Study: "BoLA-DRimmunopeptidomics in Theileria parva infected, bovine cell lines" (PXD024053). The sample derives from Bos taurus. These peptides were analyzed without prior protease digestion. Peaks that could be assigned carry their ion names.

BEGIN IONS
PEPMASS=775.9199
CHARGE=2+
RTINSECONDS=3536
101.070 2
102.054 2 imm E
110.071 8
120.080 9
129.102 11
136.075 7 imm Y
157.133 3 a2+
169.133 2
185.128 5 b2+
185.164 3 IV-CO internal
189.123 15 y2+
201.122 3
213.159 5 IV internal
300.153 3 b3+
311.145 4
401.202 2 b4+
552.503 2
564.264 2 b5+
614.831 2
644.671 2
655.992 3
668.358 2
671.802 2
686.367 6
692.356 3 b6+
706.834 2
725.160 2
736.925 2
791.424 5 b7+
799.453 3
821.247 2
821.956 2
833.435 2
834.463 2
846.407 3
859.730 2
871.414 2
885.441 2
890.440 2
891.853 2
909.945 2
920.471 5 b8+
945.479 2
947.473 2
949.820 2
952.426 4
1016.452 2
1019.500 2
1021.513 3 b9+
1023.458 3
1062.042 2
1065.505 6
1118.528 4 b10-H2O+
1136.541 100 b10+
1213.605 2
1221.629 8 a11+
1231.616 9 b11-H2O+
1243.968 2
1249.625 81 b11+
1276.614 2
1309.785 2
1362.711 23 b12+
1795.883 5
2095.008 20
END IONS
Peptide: IADTYKVETDIIVA (99%)
Theoretical neutral mass: 1549.8239 Da
Intensity explained: 66%
Backbone bonds with an ion: 11 of 13
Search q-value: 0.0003
Protein's organism: Bos taurus
Observed mass: 1549.825 Da
Order taken from the database: I1-A2, V13-A14